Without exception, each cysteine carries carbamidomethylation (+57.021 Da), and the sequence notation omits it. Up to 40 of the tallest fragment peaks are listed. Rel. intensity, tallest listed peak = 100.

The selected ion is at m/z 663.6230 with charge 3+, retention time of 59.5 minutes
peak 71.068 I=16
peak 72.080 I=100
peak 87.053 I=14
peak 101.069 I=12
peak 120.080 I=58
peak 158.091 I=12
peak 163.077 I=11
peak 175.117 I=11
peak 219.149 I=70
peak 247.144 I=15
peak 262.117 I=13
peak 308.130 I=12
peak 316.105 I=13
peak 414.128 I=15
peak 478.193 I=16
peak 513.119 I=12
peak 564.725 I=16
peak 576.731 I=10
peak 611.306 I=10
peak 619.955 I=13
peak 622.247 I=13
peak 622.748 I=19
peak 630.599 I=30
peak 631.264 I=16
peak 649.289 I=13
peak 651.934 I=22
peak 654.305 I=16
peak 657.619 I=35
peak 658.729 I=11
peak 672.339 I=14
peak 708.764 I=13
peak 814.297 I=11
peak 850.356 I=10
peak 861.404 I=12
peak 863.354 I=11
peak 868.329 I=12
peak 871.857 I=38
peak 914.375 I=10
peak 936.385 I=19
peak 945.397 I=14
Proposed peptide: VFNTDDLEGVDGDTQAVR with a calcium ion in place of two protons (+37.947 Da); the site is not settled [30%]
Ions assigned:
72.080: imm V
120.080: imm F
158.091: y(1)-NH3
175.117: y(1)
219.149: a(2)
247.144: b(2)
262.117: int(FN)
478.193: int(FNTD)
630.599: y(17)+++
649.289: y(12)++
657.619: parent-H2O+++
672.339: y(6)-NH3
861.404: y(8)
863.354: y(16)-NH3++
871.857: y(16)++
936.385: y(17)-H2O++
945.397: y(17)++

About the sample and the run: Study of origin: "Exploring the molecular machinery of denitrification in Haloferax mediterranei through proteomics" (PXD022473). Species: Haloferax mediterranei ATCC 33500. Sample conditions: strain: R-4 (ATCC 33500); material: membrane fraction (detergent micelles); genotype: wild type; treatment: anaerobic with 50 mM nitrate (denitrifying); time: 6 days anaerobic incubation; medium: 20% salt water with 0.5% yeast extract; extract: Triton X-100 solubilised membrane proteins; method: reversed-phase peptide LC, positive ESI QTOF, Auto MS/MS. The protease used was trypsin. Fragmentation was done with CID.